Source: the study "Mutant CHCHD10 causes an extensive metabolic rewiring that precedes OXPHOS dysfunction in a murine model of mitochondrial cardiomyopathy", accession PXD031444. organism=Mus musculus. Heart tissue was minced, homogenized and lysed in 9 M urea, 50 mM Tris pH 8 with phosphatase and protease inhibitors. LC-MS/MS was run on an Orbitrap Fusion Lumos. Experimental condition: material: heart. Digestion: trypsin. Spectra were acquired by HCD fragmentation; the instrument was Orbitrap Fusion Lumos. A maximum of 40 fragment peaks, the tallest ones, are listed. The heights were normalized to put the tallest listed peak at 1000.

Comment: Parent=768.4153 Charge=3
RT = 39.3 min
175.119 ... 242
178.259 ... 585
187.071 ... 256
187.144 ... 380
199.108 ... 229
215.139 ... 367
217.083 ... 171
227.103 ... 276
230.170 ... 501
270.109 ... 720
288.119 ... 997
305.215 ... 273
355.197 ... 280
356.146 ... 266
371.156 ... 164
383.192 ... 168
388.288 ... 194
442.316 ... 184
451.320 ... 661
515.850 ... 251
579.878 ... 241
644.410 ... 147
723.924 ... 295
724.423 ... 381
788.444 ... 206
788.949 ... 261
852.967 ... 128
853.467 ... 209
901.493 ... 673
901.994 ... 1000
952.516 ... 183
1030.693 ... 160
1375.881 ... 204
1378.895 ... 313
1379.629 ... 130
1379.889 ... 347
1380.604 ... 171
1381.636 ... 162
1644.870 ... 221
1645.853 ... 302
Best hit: ADTLTPEEC[+57.0215]QQFK[+304.2071]K[+304.2071]
Estimated confidence: firm
Other candidates: nothing close
Formula: C88[13C]14H165N21[15N]4O32S
Calculated mass: 2302.2124 Da
Bonds covered: 10 of 13
Residues the ladder does not order: A1-D2, L4-T5, C9-Q10
Annotation: 187.071 is b2, 270.109 is b3-H2O, 288.119 is b3, 305.215 is cleaved tag, 356.146 is internal PEE, 383.192 is b4-H2O, 442.316 is y2++, 451.320 is y1, 515.850 is y3++, 579.878 is y4++, 723.924 is y6++, 724.423 is y6++ M+1, 788.444 is y7++, 788.949 is y7++ M+1, 852.967 is y8++, 853.467 is y8++ M+1, 901.493 is y9++, 901.994 is y9++ M+1, 1030.693 is y3